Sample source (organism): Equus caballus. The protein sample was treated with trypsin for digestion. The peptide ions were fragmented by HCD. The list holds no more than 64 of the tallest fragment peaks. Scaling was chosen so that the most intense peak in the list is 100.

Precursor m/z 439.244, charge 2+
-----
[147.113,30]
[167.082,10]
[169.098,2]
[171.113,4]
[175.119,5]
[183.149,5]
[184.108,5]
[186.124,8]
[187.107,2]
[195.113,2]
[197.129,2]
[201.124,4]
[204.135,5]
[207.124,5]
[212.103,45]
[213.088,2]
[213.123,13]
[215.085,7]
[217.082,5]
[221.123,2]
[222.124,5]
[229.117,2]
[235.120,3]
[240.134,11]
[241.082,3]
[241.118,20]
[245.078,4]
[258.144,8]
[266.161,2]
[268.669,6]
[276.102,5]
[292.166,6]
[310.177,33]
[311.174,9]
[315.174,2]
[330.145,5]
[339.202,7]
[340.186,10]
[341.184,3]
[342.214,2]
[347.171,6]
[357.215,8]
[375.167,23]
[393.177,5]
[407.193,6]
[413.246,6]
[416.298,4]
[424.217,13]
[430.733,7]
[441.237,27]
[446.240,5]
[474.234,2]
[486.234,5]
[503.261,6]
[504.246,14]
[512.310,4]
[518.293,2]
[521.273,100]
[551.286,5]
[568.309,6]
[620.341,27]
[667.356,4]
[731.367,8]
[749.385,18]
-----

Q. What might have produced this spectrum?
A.
1. KEVPNYK (99%)

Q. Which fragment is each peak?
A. 147.113: y1, 184.108: internal PN-CO, 197.129: internal VP, 201.124: internal EV-CO, 212.103: internal PN, 229.117: internal EV, 240.134: b2-H2O, 241.118: b2-NH3, 258.144: b2, 292.166: y2-H2O, 310.177: y2, 311.174: internal VPN, 339.202: b3-H2O, 340.186: b3-NH3, 357.215: b3, 375.167: internal PNY, 407.193: y3-NH3, 424.217: y3, 430.733: precursor-NH3++, 474.234: internal VPNY, 503.261: y4-H2O, 504.246: y4-NH3, 521.273: y4, 551.286: b5-NH3, 568.309: b5, 620.341: y5, 731.367: b6, 749.385: y6

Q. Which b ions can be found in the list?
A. b2, b3, b5 and b6.

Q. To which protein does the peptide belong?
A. Small ribosomal subunit protein eS25 (RPS25, A0A9L0SZT2), residues 126 to 132.